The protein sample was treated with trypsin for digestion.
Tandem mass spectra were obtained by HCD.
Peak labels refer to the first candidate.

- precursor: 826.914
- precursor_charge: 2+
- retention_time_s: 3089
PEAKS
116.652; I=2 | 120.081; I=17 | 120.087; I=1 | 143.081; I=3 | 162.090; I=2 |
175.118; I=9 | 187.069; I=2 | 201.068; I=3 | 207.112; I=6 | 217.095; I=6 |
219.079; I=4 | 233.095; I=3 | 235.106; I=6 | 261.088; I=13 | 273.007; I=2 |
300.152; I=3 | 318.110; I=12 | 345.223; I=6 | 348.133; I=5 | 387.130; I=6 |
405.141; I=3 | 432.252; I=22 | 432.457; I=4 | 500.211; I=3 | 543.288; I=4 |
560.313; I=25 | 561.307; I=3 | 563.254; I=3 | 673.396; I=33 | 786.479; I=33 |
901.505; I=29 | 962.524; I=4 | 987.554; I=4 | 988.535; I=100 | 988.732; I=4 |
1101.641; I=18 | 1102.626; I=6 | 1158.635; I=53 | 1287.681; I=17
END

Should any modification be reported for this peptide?
Yes, the peptide is modified: deamidation on N8.

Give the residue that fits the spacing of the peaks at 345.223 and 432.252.
A gap of 87.029 fits serine (S), residue mass 87.032.

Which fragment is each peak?
175.118: y1 +R
345.223: y3 +GI
432.252: y4 +S
560.313: y5 +Q
673.396: y6 +L
786.479: y7 +I
901.505: y8 +N[Deamidated]
988.535: y9 +S
1158.635: y11 +GI
1287.681: y12 +E
235.106: b2 +FS
543.288: y5-NH3
217.095: b2-H2O
348.133: b3-H2O
207.112: a2
187.069: int(EG)
201.068: int(SM-H2O)
219.079: int(SM)
233.095: int(ME-CO)
261.088: int(ME)
300.152: int(EGI)
318.110: int(MEG)
405.141: int(SMEG)
120.081: immonium F

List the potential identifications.
FSMEGISN[Deamidated]ILQSGIR (confident)

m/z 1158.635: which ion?
m/z 1158.635 corresponds to y11, i.e. the last 11 residues (GISNILQSGIR), charge 1+.

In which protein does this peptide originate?
Fasciculation and elongation protein zeta-1 (FEZ1, Q99689), residues 315 to 329.